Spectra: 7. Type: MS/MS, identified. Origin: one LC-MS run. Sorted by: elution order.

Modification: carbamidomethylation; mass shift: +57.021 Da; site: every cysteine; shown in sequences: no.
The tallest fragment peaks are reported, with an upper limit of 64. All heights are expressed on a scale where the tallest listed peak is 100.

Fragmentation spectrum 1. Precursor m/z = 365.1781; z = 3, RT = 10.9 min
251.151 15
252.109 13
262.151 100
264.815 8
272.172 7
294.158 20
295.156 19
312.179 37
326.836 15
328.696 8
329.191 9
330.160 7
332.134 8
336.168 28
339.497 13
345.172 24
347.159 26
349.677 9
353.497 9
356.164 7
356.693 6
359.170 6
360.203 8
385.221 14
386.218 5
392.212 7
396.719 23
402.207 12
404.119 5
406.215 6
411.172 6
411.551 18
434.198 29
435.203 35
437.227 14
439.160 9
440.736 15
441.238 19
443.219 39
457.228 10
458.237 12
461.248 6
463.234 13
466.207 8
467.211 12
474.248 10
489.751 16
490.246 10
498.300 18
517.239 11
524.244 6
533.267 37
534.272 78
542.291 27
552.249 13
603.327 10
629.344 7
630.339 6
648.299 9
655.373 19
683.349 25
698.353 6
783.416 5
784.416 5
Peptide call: DGEHLVMHR
Confidence: 99%
Precursor error: -0.9 ppm | Intensity explained: 23% | Bond coverage: 7 of 8 | Source protein: L-serine dehydratase (sdaA, Q1CZ56)
Ions assigned:
443.219	y3+
312.179	y2+
542.291	y4+
396.719	y6++
295.156	y2-NH3+
655.373	y5+
489.751	y8++
326.836	y8+++
552.249	b5+
439.160	b4+
264.815	y6+++
524.244	a5+
461.248	y7++

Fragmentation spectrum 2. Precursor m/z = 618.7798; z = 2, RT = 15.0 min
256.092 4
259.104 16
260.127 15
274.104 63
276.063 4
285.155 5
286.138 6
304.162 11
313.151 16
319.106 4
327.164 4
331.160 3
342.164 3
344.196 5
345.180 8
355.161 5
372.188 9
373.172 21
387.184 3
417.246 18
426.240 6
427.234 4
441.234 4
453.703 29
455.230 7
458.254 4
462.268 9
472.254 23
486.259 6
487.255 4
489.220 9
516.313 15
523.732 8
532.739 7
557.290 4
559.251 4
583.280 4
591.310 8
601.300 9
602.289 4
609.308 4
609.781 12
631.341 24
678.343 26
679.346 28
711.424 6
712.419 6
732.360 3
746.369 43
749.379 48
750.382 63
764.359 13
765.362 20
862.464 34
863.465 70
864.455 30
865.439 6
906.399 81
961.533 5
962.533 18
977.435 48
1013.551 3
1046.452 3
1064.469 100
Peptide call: TASACDDVLER
Confidence: 99%
Precursor error: -0.1 ppm | Intensity explained: 42% | Bond coverage: 8 of 10 | Source protein: DnaK family protein (MXAN_5159, Q1D211)
Ions assigned:
1064.469	y9+
906.399	y7+
977.435	y8+
746.369	y6+
453.703	y7++
631.341	y5+
417.246	y3+
313.151	b4-H2O+
260.127	b3+
516.313	y4+
609.781	p-H2O++
304.162	y2+
489.220	y8++
523.732	y9-H2O++
532.739	y9++
276.063	int(CD)
319.106	int(SAC)
559.251	y10-H2O++
1046.452	y9-H2O+
331.160	b4+
Another precursor seems to contribute: SGEVLASESTVR, 2+, precursor 617.82. Ions: b3+ 274.104, b4+ 373.172, y4+ 462.268, b5+ 486.259, b6+ 557.290, y5+ 591.310, y6+ 678.343, y7+ 749.379, y8+ 862.464, y9+ 961.533

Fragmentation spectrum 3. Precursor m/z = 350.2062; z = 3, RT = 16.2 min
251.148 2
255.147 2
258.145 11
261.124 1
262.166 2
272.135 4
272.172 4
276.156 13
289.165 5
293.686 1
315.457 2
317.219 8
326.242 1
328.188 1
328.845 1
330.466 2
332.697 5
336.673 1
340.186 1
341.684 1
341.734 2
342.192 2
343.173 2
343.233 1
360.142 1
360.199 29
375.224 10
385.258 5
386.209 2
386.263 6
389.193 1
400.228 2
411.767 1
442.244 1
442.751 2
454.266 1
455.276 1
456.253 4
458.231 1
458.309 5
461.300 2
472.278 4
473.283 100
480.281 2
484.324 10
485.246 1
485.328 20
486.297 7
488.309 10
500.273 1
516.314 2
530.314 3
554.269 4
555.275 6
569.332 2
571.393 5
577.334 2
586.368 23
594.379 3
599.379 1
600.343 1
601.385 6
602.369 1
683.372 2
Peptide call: TKLEPYLGK
Confidence: 90%
Precursor error: +0.3 ppm | Intensity explained: 6% | Bond coverage: 4 of 8 | Source protein: Pesticin C-terminal domain-containing protein (MXAN_5156, Q1D214)
Ions assigned:
317.219	y3+
472.278	b4+
442.751	b8-H2O++
569.332	b5+
577.334	y5+
480.281	y4+
454.266	b4-H2O+
343.233	b3+

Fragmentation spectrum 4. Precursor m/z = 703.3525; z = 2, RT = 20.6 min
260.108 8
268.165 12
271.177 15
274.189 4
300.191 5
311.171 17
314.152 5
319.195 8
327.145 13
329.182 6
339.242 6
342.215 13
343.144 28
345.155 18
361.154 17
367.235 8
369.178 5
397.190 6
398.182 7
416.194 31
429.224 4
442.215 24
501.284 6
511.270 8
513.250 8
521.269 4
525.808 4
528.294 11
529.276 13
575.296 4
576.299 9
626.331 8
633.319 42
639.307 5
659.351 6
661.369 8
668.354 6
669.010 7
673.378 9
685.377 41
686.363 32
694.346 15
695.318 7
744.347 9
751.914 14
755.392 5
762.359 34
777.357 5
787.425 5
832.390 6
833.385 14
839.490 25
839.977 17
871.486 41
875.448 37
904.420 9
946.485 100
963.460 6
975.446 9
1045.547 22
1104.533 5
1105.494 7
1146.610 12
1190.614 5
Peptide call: GAMTVALEGGAEATK
Confidence: 99%
Precursor error: -1.0 ppm | Intensity explained: 43% | Bond coverage: 8 of 14 | Source protein: Transcription termination/antitermination protein NusA (nusA, Q1DAM8)
Ions assigned:
946.485	y10+
633.319	y7+
875.448	y9+
762.359	y8+
343.144	b4-H2O+
442.215	b5-H2O+
1045.547	y11+
361.154	b4+
694.346	p-H2O++
1146.610	y12+
576.299	y6+
744.347	y8-H2O+
513.250	b6-H2O+
319.195	y3+
260.108	b3+
626.331	b7-H2O+
429.224	y9-H2O++

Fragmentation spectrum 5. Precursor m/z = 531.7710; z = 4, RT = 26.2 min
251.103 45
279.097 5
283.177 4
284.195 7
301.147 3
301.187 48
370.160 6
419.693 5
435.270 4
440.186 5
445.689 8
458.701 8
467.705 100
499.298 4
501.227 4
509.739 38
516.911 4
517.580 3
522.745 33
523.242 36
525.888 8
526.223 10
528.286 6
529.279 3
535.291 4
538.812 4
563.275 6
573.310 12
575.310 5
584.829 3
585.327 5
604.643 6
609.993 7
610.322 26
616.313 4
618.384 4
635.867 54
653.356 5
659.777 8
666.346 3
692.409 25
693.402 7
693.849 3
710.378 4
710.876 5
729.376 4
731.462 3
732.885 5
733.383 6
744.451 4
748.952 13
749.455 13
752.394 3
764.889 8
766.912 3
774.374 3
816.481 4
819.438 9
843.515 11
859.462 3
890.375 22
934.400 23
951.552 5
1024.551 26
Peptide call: DYQNALNHIFRPPDAAPGK
Confidence: 99%
Precursor error: +0.0 ppm | Intensity explained: 19% | Bond coverage: 9 of 18 | Source protein: WD domain, G-beta repeat protein (MXAN_4130, Q1D4W8)
Ions assigned:
301.187	y3+
251.103	a2+
573.310	y16+++
528.286	y10++
279.097	b2+
710.876	y13++ iso1
653.356	y12++
710.378	y13++
283.177	y3-H2O+
535.291	y15+++
584.829	y11++
752.394	y8+
859.462	y16++

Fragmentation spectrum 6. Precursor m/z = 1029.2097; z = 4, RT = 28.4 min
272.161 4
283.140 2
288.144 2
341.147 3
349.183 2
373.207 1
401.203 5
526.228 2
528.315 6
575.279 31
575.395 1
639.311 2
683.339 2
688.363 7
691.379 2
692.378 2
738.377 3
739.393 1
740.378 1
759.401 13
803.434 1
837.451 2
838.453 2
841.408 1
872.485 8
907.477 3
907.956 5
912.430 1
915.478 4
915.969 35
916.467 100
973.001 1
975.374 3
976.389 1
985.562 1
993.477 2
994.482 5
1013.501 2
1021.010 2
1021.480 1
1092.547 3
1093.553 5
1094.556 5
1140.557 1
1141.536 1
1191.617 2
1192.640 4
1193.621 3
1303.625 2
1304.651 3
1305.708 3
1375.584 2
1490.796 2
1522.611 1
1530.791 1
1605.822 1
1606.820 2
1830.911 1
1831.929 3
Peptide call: SLAEPGQGTATSCDPSSFESQQATCNTDSNLLAIPESSR
Confidence: 90%
Precursor error: -1.9 ppm | Intensity explained: 26% | Bond coverage: 12 of 38 | Source protein: TonB-dependent transporter Oar (oar, P38370)
Ions assigned:
575.279	y5+
759.401	y7+
872.485	y8+
688.363	y6+
401.203	b4+
272.161	b3+
1013.501	b11+
1375.584	b14+
288.144	y5++
683.339	b7+
283.140	int(PGQ)
349.183	y3+
373.207	a4+
985.562	y9+
841.408	b9+
Another precursor seems to contribute: LIPQDGQLVVCAAYPNAVK, 2+, precursor 1028.55. Ions: y5+ 528.315, y6+ 691.379, y10+ 1092.547, y11+ 1191.617

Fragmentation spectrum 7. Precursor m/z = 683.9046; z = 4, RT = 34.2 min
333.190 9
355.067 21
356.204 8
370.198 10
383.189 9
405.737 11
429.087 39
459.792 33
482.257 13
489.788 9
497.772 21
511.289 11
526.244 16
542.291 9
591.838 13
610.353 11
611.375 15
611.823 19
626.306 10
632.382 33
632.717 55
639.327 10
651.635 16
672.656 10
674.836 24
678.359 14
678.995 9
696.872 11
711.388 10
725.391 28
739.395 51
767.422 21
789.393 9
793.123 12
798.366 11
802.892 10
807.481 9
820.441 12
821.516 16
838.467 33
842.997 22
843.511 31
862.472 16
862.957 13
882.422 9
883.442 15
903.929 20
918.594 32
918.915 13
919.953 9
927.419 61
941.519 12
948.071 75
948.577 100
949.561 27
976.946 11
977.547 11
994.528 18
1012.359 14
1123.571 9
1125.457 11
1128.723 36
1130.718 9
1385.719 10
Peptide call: IDKPGDLVPLAEDLKPLPPIHTLLK
Confidence: 90%
Precursor error: +0.2 ppm | Intensity explained: 44% | Bond coverage: 9 of 24 | Source protein: Heat shock protein 70 family protein (MXAN_5323, Q1D1K0)
Ions assigned:
948.577	y17++ iso1
948.071	y17++
632.717	y17+++ iso1
739.395	b7+
1128.723	y10+
838.467	b8+
459.792	y8++
632.382	y17+++
918.594	y8+
842.997	y15++
821.516	y7+
482.257	int(PGDLV)
820.441	b8-H2O+
511.289	b5+
370.198	b7++
626.306	b6+
383.189	int(PGDL)
807.481	y14++

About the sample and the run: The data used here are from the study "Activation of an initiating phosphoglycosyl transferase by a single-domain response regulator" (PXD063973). The sample was prepared from Myxococcus xanthus DK 1622. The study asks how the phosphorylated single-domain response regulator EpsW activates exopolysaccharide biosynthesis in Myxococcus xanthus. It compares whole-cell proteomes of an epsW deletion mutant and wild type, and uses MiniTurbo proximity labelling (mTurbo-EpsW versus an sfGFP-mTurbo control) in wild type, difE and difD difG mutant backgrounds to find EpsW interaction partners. Peptides were produced with trypsin as the protease. Tandem mass spectra were obtained on Orbitrap Exploris 480 by means of HCD fragmentation.